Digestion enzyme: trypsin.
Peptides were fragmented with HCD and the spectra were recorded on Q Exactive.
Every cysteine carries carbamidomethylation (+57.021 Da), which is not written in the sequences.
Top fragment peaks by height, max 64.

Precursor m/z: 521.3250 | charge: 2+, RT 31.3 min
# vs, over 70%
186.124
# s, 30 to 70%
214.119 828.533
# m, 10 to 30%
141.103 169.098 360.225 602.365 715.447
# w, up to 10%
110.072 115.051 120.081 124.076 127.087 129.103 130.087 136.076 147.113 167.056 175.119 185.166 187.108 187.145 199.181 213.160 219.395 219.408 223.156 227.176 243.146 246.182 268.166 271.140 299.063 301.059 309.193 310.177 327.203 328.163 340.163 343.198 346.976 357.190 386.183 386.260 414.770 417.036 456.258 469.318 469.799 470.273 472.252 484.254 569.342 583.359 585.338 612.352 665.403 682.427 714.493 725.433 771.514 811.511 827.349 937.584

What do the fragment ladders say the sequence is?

For the precursor at m/z 521.3250 in charge state 2+, the neutral mass is 1040.635 Da.

With water plus a proton (19.018) as the starting point, the y ladder from the C-terminus reads:
y1 147.113: +128.095 = K
y2 246.182: +99.069 = V
y3 360.225: +114.043 = N
y 602.365: +242.140 = a mass that would fit E + L/I, or K + N
y 715.447: +113.082 = L/I
y 828.533: +113.086 = L/I
What remains between the final y ion and the whole peptide (MH+)? 213.11 = a mass that would fit G + R, or N + V

With a proton (1.007) as the starting point, the b ladder from the N-terminus reads:
b2 214.119: +213.112 = a mass that would fit G + R, or N + V
b3 327.203: +113.084 = L/I
b 682.427: +355.224 = an open gap
Step from the last b ion to MH+ less water: 341.21 = an open gap

What the steps support is <gap 213.112>LL<gap 242.140>NVK; they leave the rest open. Any L could be I.

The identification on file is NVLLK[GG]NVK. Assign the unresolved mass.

- NV: calculated 213.111, observed 213.112
- K[GG]: calculated 242.138, observed 242.140
The peptide's calculated mass is 1040.634 Da.

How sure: 0.99
Peak identities:
186.124  a2
828.533  y6
214.119  b2
715.447  y5
602.365  y4
360.225  y3
327.203  b3
456.258  internal K[GG]NV
129.103  y1-18
147.113  y1
682.427  b5
469.318  internal LLK[GG]
199.181  internal LL-28
130.087  y1-17
414.770  y6^2
569.342  internal LK[GG]NV
185.166  internal VL-28
343.198  y3-17
357.190  internal K[GG]N
213.160  internal VL
310.177  b3-17
246.182  y2
227.176  internal LL
309.193  b3-18
470.273  internal LK[GG]N
585.338  y4-17
811.511  y6-17
665.403  b5-17
583.359  internal LLK[GG]N